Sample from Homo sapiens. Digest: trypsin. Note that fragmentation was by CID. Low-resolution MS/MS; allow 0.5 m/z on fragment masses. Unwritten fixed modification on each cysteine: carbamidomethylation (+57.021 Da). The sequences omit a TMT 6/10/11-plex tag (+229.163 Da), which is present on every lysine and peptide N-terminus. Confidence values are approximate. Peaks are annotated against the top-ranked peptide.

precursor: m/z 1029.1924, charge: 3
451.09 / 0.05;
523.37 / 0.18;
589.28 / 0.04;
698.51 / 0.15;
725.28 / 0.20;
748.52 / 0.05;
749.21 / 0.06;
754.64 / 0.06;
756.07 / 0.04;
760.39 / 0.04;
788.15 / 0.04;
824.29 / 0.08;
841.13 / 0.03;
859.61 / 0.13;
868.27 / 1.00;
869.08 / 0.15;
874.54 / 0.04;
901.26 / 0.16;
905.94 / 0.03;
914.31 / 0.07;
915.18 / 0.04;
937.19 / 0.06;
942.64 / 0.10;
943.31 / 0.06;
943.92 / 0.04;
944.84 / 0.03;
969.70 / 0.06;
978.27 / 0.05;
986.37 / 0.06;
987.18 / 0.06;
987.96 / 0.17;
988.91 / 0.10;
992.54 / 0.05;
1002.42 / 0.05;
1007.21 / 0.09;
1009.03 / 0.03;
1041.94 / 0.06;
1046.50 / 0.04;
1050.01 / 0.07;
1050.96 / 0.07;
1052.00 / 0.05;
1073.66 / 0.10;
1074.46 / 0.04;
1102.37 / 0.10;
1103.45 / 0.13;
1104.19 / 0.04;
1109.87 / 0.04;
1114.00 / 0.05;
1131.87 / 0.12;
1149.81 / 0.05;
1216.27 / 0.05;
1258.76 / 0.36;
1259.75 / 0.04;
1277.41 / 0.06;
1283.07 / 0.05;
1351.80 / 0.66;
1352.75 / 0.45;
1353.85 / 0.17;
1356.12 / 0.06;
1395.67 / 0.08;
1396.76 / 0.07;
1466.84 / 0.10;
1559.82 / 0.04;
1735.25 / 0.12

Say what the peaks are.
* 523.37 = y2 +FK
* 1102.37 = y7
* 1258.76 = y9 +GV
* 1395.67 = y10 +H
* 698.51 = y10++
* 868.27 = y13++ +PEL
* 1007.21 = y15++ +YD
* 1149.81 = y18++ +LGD
* 1073.66 = b8
* 1351.80 = b10 +YD
* 943.31 = b15++
* 992.54 = b16++ +V
* 1050.01 = b17++ +D
* 1131.87 = b18++ +Y
* 1559.82 = b12-H2O
* 725.28 = y4 or b11++
* 1259.75 = y9 M+1
* 1352.75 = b10 M+1
* 1396.76 = y10 M+1

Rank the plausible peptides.
TIQSELGDYDPELHGVDYVSDFK
Confidence: 0.99

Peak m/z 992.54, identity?
m/z 992.54, ion b16++, the first 16 residues (TIQSELGDYDPELHGV), charge 2+.

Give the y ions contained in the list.
y2, y7, y9, y10, y13, y15 and y18.